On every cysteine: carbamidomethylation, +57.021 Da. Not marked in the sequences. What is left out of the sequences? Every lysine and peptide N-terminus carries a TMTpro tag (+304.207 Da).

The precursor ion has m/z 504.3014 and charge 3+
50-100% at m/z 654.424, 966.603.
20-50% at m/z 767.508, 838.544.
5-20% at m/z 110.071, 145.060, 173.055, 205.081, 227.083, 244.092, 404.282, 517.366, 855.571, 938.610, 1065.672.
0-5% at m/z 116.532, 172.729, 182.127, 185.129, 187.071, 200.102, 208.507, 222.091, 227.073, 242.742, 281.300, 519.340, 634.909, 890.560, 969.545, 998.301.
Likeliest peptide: VLHIAQVLAGDA, very high, 99%
Mods: only the fixed ones | Calculated monoisotopic mass: 1509.8840 Da | Error: -1.1 ppm | Intensity explained: 85% | Bond coverage: 8 of 11 | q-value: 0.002 | Precursor neutral mass: 1509.882 Da
Annotated peaks: 110.07 (H immonium); 145.06 (int GD-CO); 173.06 (int GD); 185.13 (int IA); 187.07 (y2-H2O); 200.10 (int AQ); 205.08 (y2); 244.09 (y3-H2O); 404.28 (b1); 517.37 (b2); 654.42 (b3); 767.51 (b4); 838.54 (b5); 938.61 (a6); 966.60 (b6); 1065.67 (b7)

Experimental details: The proteins were cleaved with trypsin. Source instrument: Orbitrap Exploris 480. Fragments with a clear isotope pattern were recalculated as singly charged ions.